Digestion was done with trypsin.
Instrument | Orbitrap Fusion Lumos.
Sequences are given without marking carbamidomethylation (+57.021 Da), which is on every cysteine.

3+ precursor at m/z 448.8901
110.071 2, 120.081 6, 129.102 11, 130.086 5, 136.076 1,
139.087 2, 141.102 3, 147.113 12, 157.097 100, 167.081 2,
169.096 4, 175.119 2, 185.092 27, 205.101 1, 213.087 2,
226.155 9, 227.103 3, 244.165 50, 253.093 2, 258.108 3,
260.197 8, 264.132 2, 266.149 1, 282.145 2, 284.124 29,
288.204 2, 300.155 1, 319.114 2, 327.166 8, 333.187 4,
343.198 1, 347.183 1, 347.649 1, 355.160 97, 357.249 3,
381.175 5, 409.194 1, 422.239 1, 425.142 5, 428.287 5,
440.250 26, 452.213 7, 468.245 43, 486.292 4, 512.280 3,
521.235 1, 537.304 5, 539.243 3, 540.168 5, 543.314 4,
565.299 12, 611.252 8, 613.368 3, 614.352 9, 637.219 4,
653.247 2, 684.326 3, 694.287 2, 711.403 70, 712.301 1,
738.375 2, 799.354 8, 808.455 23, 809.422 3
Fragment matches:
y1: 147.113
y1-H2O: 129.102
y2: 260.197
b5: 611.252
imm(F): 120.081
y1-NH3: 130.086
y4: 486.292
b6-H2O: 694.287
imm(H): 110.071
b6: 712.301
b3²⁺: 205.101
b3: 409.194
b6-H2O²⁺: 347.649
Top hit: RHDSDTFPELK
P(correct): 90%
Modified residues: none | Formula: C58H89N17O20 | Share of listed intensity explained: 9% | Bond coverage: 6 of 10 | Order taken from the database: R1-D3, S4-D5, P8-E9